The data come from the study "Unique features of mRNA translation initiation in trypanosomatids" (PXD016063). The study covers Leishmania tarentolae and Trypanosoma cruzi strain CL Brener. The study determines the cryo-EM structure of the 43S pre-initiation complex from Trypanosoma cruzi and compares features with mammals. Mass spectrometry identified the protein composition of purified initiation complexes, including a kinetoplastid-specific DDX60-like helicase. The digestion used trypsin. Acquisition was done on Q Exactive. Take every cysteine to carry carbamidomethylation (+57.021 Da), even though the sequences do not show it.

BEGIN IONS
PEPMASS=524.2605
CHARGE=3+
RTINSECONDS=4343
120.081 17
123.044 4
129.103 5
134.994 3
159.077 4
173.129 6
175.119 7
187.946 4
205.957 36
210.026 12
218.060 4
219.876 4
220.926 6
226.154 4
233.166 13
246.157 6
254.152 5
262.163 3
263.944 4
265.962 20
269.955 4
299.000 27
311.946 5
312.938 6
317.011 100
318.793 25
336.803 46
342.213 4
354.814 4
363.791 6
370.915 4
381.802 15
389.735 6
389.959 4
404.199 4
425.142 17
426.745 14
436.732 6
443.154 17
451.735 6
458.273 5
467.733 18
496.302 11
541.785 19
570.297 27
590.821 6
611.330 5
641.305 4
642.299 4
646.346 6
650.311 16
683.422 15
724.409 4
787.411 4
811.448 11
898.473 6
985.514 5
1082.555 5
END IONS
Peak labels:
| m/z | ion |
|---|---|
| 175.119 | y(1) +R |
| 246.157 | y(2) +A |
| 496.302 | y(4) +HI |
| 611.330 | y(5) +D |
| 724.409 | y(6) +L |
| 811.448 | y(7) +S |
| 898.473 | y(8) +S |
| 985.514 | y(9) +S |
| 1082.555 | y(10) +P |
| 541.785 | y(10)^2 |
| 570.297 | y(11)^2 +G |
| 650.311 | y(12)^2 +C |
| 159.077 | b(2) +AS |
| 342.213 | y(3)-17 |
| 641.305 | y(12)-18^2 |
| 254.152 | b(3)-18 |
Matches:
1) ASICGPSSSLDHIAR, very strong, 99%
Chemical formula: C64H107N21O23S | Theoretical neutral mass: 1569.7569 Da | Precursor mass error: +1.7 ppm | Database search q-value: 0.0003 | Species: Trypanosoma cruzi | Neutral mass: 1569.760 Da | Order not fixed by the main ion series: A1-S2, H12-I13